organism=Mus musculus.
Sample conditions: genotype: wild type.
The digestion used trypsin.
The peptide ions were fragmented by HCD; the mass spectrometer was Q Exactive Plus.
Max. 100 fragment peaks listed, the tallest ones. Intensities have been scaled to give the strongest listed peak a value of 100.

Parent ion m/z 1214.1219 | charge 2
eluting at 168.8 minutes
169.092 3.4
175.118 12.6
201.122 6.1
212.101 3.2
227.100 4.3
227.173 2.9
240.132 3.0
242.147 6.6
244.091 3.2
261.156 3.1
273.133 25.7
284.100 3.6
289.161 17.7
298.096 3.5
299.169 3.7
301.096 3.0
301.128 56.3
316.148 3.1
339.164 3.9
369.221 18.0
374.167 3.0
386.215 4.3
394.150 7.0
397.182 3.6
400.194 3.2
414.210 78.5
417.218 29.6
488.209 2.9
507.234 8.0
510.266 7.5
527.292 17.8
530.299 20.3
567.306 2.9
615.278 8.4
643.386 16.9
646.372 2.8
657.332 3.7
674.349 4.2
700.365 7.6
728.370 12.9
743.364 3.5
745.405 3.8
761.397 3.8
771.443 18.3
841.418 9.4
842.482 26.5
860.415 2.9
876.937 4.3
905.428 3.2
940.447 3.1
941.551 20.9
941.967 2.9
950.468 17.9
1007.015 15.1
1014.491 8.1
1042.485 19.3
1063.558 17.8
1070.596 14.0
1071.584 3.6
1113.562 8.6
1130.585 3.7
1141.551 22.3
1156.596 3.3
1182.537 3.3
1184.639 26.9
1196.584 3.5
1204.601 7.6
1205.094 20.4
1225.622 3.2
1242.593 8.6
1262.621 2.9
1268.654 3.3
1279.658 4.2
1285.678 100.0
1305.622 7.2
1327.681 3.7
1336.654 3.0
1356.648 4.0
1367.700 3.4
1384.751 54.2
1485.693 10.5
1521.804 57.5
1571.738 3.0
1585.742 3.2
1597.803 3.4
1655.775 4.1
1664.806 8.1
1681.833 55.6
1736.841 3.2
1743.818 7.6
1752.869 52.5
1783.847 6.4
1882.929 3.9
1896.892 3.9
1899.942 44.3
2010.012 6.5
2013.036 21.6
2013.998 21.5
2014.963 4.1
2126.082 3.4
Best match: NWLLFAC[Carbamidomethyl]HVTNEVAQLIQGGR picked at isotope +1
Conf.: 0.90
Monoisotopic mass: 2425.2325 Da
Matched intensity: 85%
Backbone bonds with an ion: 19 of 20
Precursor neutral mass: 2426.229 Da (M+1 peak)
Order not shown by the fragments: none
Peak labels: 1285.68 [y12+], 414.21 [b3+], 1521.80 [y14+], 301.13 [b2+], 1681.83 [y15+], 1384.75 [y13+], 1752.87 [y16+], 1899.94 [y17+], 417.22 [y4+], 1184.64 [y11+], 842.48 [y8+], 273.13 [a2+], 1141.55 [b9+], 2013.04 [y18+], 941.55 [y9+], 1205.09 [precursor-NH3++], 530.30 [y5+], 1042.49 [b8+], 771.44 [y7+], 950.47 [y17++], 1063.56 [y19++], 527.29 [b4+], 289.16 [y3+], 643.39 [y6+], 1007.02 [y18++], 1070.60 [y10+], 728.37 [b6-NH3+], 175.12 [y1+], 1485.69 [b12+], 841.42 [y15++], 1113.56 [a9+], 1242.59 [b10+], 1664.81 [y15-NH3+], 1014.49 [a8+], 1204.60 [precursor-H2O++], 510.27 [b4-NH3+], 242.15 [internal QL], 2010.01 [b17+], 1783.85 [b15+], 201.12 [internal VT], 386.22 [a3+], 876.94 [y16++], 1655.78 [b14+], 1356.65 [b11+], 1882.93 [y17-NH3+], 761.40 [y14++], 745.41 [b6+], 299.17 [internal VAQ], 657.33 [b5-NH3+], 397.18 [b3-NH3+], 284.10 [b2-NH3+], 298.10 [internal C[Carbamidomethyl]H], 1367.70 [y13-NH3+], 2126.08 [y19+], 1268.65 [y12-NH3+], 1156.60 [y20++], 244.09 [internal NE], 400.19 [y4-NH3+], 905.43 [b7+], 940.45 [b16-NH3++], 261.16 [internal LF], 941.97 [y17-NH3++], 227.17 [internal LL]